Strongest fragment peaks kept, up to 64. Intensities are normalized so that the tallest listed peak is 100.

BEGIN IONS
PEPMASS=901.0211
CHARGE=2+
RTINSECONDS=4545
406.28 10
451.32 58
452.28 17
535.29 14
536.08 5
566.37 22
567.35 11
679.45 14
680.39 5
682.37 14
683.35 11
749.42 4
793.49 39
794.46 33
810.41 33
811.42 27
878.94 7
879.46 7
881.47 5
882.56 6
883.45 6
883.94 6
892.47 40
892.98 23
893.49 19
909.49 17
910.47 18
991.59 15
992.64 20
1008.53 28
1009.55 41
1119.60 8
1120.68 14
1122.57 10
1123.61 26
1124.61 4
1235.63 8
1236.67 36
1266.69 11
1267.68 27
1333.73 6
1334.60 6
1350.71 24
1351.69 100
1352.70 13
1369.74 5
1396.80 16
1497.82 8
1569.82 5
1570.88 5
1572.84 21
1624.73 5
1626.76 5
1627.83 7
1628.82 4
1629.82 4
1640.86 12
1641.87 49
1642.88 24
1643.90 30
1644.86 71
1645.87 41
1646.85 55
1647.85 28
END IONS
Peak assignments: y(1) 451.32, y(4) 793.49, b(4) 810.41, b(6) 1008.53, b(9) 1350.71, precursor-NH3 2+ 892.98, y(2) 566.37, b(5) 909.49, y(1) M+1 452.28, y(6) 991.59, b(3) 682.37, y(3) 679.45, b(2) 535.29, y(8) 1266.69, y(2) M+1 567.35, b(7) 1122.57, b(1) 406.28, b(8) 1235.63, y(7) 1119.60, b(9)-NH3 1333.73, a(5) 881.47, y(3) M+1 680.39
Peptide: (tmtpro)-TEFQVVNLDK(tmtpro)
Estimated confidence: 99%
Could also be: none in contention
Chemical formula: C69[13C]14H135N15[15N]4O24 | Bond coverage: 9 of 9 | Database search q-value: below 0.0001 | Species: Streptomyces formicae | Residues the ladder does not order: none

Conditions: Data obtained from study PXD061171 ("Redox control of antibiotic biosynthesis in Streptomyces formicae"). Species of origin: Streptomyces formicae. Experimental condition: material: whole-cell biomass; medium: SFM agar; time: 5 days growth. The digest was prepared with trypsin. Fragment spectra were generated by CID and measured on Orbitrap Eclipse. The fragment scans are low resolution (about ±0.5 m/z).